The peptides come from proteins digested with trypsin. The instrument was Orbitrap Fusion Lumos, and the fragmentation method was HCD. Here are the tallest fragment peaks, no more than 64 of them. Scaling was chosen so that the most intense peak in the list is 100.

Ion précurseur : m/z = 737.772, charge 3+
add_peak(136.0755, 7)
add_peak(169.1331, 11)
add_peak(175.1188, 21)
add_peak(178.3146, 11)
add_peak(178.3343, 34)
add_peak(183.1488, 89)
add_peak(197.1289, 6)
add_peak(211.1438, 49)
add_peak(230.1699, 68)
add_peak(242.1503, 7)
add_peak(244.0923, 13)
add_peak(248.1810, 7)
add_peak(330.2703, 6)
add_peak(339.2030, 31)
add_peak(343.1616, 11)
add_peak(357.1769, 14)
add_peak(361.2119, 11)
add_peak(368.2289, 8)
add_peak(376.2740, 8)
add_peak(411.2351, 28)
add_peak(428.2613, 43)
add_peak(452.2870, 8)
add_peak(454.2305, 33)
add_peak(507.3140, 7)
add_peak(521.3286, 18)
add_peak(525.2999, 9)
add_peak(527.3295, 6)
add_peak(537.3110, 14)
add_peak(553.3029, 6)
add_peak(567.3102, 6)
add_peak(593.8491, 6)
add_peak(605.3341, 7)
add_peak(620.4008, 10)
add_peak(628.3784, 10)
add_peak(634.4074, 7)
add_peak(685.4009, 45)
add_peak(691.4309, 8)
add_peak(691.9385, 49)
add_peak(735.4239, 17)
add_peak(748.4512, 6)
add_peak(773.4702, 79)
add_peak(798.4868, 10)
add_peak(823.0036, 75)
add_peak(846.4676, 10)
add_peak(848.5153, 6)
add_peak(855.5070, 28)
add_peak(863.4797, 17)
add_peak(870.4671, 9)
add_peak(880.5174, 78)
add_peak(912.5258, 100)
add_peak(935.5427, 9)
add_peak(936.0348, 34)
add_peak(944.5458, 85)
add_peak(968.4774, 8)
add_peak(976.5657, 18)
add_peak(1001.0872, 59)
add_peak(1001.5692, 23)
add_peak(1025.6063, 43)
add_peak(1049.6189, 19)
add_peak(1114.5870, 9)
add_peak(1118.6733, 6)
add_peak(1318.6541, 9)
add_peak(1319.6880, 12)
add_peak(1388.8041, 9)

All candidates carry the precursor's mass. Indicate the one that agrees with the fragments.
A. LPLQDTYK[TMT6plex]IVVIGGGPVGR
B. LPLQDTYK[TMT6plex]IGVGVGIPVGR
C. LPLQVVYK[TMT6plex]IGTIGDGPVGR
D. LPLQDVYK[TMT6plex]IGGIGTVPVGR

LPLQDVYK[TMT6plex]IGGIGTVPVGR, option D.

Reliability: 99%
Explained peaks: 175.1188 y1 | 428.2613 y4 | 527.3295 y5 | 628.3784 y6 | 685.4009 y7 | 798.4868 y8 | 855.5070 y9 | 912.5258 y10 | 1025.6063 y11 | 691.9385 y12^2+ | 773.4702 y13^2+ | 823.0036 y14^2+ | 880.5174 y15^2+ | 944.5458 y16^2+ | 1001.0872 y17^2+ | 1049.6189 y18^2+ | 211.1438 b2 | 452.2870 b4 | 567.3102 b5 | 593.8491 b8^2+ | 411.2351 y4-17 | 935.5427 y16-18^2+ | 936.0348 y16-17^2+ | 183.1488 a2 | 169.1331 internal VP-28 | 197.1289 internal VP | 242.1503 internal LQ | 244.0923 internal QD | 339.2030 internal PLQ | 343.1616 internal QDV | 357.1769 internal LQD | 454.2305 internal PLQD | 521.3286 internal YK[TMT6plex] | 620.4008 internal VYK[TMT6plex] | 691.4309 internal YK[TMT6plex]IG | 735.4239 internal DVYK[TMT6plex] | 136.0755 imm. Y | 230.1699 cleaved tag